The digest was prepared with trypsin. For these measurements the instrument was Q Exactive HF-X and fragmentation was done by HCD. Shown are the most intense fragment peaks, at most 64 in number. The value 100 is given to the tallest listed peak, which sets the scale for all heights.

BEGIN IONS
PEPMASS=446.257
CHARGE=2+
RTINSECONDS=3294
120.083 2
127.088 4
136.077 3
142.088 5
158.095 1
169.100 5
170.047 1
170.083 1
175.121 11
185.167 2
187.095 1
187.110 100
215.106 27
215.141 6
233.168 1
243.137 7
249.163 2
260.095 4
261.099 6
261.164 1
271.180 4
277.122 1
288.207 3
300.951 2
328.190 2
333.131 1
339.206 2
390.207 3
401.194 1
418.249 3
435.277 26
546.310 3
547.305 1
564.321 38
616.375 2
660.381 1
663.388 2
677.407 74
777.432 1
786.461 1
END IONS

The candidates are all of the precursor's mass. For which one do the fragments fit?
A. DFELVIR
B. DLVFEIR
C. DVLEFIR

C = DVLEFIR. The number of matched b and y ions is 2 for A, 5 for B and 8 for C.

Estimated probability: 0.99
Peaks accounted for:
ion	m/z
y1	175.121
y2	288.207
y3	435.277
y4	564.321
y5	677.407
y5++	339.206
b2	215.106
b3	328.190
y1-NH3	158.095
y2-NH3	271.180
y3-NH3	418.249
y4-H2O	546.310
y5-NH3	660.381
a2	187.110
int. LE-CO	215.141
int. FI-CO	233.168
int. LE	243.137
int. FI	261.164
int. EF	277.122
int. LEF	390.207
F immonium	120.083